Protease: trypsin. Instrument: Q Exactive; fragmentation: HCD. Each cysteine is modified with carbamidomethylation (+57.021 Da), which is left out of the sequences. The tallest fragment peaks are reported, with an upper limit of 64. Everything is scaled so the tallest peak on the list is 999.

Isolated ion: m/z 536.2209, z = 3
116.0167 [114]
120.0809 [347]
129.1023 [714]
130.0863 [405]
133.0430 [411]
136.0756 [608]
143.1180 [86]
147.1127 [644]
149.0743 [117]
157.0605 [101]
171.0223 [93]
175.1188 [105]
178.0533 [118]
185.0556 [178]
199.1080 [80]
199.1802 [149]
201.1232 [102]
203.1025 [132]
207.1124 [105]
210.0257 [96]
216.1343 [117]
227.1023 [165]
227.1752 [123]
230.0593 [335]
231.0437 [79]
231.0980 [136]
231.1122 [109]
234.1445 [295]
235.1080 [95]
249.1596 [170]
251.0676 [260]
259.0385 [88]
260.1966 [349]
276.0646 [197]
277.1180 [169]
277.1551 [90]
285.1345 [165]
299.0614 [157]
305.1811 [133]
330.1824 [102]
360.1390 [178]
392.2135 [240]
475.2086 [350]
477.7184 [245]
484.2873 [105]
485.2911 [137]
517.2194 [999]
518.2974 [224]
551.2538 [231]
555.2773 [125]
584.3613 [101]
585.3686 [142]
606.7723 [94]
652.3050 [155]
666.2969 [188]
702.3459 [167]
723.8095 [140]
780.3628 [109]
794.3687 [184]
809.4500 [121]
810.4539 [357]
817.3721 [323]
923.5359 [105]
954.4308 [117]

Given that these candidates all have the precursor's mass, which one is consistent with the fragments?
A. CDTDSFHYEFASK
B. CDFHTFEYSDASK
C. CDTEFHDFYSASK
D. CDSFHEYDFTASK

Option C: CDTEFHDFYSASK. b and y ions matched to peaks: 6 for A, 6 for B, 13 for C and 7 for D.

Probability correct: 99%
Peak assignments: y1 = 147.1127; y2 = 234.1445; y3 = 305.1811; y4 = 392.2135; y5 = 555.2773; y6 = 702.3459; y7 = 817.3721; y8 = 954.4308; y8++ = 477.7184; y9++ = 551.2538; y11++ = 666.2969; y12++ = 723.8095; b2 = 276.0646; y1-H2O = 129.1023; y1-NH3 = 130.0863; y2-H2O = 216.1343; y10-H2O++ = 606.7723; a1 = 133.0430; Imm-F = 120.0809; Imm-Y = 136.0756